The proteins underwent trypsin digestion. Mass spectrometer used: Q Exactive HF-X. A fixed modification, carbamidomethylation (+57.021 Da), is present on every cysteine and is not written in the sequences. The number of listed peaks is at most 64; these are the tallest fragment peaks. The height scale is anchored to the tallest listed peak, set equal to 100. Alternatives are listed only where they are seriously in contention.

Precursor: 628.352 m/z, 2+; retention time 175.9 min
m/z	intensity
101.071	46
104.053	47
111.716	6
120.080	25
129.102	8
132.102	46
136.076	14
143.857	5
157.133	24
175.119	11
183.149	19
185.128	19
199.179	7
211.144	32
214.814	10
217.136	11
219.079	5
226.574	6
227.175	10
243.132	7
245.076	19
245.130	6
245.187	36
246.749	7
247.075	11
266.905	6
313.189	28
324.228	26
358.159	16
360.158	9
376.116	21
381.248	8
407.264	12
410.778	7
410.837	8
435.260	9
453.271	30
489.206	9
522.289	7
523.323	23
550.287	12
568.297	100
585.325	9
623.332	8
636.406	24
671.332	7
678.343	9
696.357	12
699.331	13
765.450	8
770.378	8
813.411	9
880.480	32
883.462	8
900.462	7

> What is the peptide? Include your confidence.
LAQPLLEDMLL (very strong, 99%)

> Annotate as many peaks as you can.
[(101.07, "imm(Q)"), (104.05, "imm(M)"), (132.10, "y1"), (157.13, "a2"), (185.13, "b2"), (227.18, "y2-H2O"), (245.19, "y2"), (313.19, "b3"), (324.23, "int PLL"), (358.16, "int LED"), (360.16, "int DML"), (376.12, "int EDM"), (453.27, "int PLLE"), (523.32, "b5"), (568.30, "int PLLED"), (636.41, "b6"), (765.45, "b7"), (880.48, "b8")]

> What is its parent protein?
Inosine/uridine-preferring nucleoside hydrolase domain-containing protein (DPMN_054594, A0A9D4HRS2, Dreissena polymorpha), residues 305 to 315.

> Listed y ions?
y1 and y2.

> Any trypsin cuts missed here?
Count: 0.